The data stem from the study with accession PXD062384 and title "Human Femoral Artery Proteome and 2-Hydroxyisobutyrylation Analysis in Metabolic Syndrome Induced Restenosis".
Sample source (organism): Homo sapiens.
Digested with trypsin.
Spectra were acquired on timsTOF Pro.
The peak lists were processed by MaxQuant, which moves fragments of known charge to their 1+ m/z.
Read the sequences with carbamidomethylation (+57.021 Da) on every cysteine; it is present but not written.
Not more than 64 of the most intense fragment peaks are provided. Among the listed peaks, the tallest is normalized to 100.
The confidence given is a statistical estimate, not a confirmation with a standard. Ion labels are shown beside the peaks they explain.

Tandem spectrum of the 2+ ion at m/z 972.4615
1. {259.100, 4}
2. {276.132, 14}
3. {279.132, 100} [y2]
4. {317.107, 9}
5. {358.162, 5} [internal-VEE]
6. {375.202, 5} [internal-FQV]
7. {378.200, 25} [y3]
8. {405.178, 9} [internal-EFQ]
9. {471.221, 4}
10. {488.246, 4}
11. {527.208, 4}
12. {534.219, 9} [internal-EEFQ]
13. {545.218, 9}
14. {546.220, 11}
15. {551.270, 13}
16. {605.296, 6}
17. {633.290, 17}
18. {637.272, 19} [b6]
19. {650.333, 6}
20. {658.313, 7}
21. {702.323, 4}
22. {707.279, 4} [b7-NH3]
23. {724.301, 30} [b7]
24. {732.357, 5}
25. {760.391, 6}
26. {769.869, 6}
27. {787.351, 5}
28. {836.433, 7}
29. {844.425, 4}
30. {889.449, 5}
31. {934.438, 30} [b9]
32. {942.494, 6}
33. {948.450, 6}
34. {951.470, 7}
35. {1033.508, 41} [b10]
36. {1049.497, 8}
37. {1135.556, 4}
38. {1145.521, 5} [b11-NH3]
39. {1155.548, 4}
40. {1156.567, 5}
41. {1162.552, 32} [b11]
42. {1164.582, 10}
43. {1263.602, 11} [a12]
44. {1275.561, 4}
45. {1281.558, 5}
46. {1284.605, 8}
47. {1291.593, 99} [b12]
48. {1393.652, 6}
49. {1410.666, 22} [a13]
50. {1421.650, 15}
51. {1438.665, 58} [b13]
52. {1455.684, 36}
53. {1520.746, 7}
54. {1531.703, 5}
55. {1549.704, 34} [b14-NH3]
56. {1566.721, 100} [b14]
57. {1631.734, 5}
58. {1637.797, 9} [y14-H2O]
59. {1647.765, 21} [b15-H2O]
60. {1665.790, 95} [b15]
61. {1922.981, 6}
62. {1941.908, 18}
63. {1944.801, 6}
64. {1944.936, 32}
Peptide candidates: {"SSNNPHSPIVEEFQVPY": 0.99}
PTMs: none
Molecular formula: C87H126N22O29
Monoisotopic mass: 1942.9061 Da
Precursor error: +1.2 ppm
Matched intensity: 68%
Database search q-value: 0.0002
Peptide ends: one end was not made by the enzyme
Order not shown by the fragments: S1-H6, P8-I9, P16-Y17